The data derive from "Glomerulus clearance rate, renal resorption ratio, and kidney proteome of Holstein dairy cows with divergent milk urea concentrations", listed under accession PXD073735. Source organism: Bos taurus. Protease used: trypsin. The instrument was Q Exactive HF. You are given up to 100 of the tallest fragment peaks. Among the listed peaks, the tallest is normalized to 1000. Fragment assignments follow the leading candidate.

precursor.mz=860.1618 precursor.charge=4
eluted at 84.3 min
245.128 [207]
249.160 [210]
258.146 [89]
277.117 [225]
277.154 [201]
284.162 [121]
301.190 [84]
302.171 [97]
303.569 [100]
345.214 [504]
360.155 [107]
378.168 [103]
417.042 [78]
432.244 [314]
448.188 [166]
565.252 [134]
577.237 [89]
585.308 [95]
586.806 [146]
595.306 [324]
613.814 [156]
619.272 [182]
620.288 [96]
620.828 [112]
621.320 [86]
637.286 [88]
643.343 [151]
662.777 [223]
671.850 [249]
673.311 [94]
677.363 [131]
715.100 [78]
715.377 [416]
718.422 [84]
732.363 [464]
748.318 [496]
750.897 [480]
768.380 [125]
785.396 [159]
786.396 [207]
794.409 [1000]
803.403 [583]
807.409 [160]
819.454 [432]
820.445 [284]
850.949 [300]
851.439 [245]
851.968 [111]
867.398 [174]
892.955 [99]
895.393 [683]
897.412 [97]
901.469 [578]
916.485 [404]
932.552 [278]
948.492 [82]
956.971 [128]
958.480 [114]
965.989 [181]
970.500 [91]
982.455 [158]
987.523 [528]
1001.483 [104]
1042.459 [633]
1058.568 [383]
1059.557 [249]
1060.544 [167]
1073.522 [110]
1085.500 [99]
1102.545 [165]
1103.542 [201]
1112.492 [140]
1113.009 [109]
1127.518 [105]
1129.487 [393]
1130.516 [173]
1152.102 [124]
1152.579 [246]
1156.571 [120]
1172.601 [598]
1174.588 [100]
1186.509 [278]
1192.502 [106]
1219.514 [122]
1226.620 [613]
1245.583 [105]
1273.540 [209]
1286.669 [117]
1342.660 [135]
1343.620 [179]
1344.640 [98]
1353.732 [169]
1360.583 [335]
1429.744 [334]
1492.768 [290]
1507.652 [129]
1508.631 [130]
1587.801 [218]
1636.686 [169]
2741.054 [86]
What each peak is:
ion	m/z
y16^2	794.41
b7	895.39
b8	1042.46
y11	1172.60
y7	803.40
y18^2	901.47
y9	987.52
y3	345.21
b6	748.32
y15^2	750.90
y6	732.36
y14^2	715.38
y8	916.49
b9	1129.49
y10	1058.57
b12	1360.58
y14	1429.74
y5	595.31
y4	432.24
y17^2	850.95
b10	1186.51
y13^2	671.85
int(EF)	277.12
y16	1587.80
b11	1273.54
b5	619.27
y19^2	965.99
a7	867.40
b14	1636.69
y7-H2O	785.40
y12^2	643.34
y11^2	586.81
b9^2	565.25
b13	1507.65
int(TIS-H2O)	284.16
int(FET-H2O)	360.16
int(FET)	378.17
y18-NH3^2	892.96
b26-H2O^2	1344.64
int(TIS)	302.17
y9-NH3	970.50
int(SGL)	258.15
b11^2	637.29
Candidate: FRGEEEFFSGSSFETISASGLNAALAHYSPTK (confident, 99%)
Elemental formula: C154H225N39O51
Precursor mass error: -0.9 ppm
Matched intensity: 60%
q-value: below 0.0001
Taxon: Bos taurus
Residues whose order the peaks leave open: F1-E5, P30-K32